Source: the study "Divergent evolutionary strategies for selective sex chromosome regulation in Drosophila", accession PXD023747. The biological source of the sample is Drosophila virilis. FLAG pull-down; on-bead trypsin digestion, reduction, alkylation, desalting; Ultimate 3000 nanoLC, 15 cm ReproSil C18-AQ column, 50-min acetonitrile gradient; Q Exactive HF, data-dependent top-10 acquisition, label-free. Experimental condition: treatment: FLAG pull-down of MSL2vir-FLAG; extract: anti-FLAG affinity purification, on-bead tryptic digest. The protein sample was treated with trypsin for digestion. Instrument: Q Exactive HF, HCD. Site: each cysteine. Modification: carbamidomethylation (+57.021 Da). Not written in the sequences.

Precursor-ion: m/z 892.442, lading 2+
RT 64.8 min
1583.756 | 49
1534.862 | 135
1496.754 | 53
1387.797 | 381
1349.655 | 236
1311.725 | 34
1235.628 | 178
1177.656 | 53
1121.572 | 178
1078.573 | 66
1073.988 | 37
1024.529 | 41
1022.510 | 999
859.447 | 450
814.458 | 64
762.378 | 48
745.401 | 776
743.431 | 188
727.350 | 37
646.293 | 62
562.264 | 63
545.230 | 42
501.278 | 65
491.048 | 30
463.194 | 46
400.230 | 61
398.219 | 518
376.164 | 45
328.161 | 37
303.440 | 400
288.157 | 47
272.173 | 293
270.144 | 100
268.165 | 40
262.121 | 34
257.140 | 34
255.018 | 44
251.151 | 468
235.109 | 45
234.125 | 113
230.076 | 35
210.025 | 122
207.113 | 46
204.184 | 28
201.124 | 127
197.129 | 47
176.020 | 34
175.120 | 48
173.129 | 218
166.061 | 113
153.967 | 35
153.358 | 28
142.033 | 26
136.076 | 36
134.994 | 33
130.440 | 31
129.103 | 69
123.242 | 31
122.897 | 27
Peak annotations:
  175.120 y1+ +R
  272.173 y2+ +P
  400.230 y3+ +Q
  501.278 y4+ +T
  745.401 y6+ +PF
  859.447 y7+ +N
  1022.510 y8+ +Y
  1121.572 y9+ +V
  1235.628 y10+ +N
  1349.655 y11+ +N
  1496.754 y12+ +F
  1583.756 y13+ +S
  201.124 b2+ +SI
  288.157 b3+ +S
  762.378 b7+
  270.144 b3-H2O+
  646.293 b6-NH3+
  173.129 a2+
  207.113 int. SF-CO
  234.125 int. FN-CO
  235.109 int. SF
  262.121 int. FN
  328.161 int. NNV
  376.164 int. FNN
  463.194 int. SFNN
  136.076 Y immonium
Shortlist:
1) SISFNNVYNPFTQPR (confidence 0.99)
PTMs: none; Formula: C81H118N22O24; Calculated monoisotopic mass: 1782.8689 Da; Cleavages seen: 12 of 14; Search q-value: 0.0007; Protein match: Uncharacterized protein (Dvir\GJ10887, B4M473); Protein's organism: Drosophila virilis; Order not shown by the fragments: S1-I2, P10-F11
Probable second peptide in the scan: IHFPLVTYAPVISAEK [z=2] - b2+ 251.151, b3+ 398.219, y7+ 743.431, y11+ 1177.656, y14+ 1534.862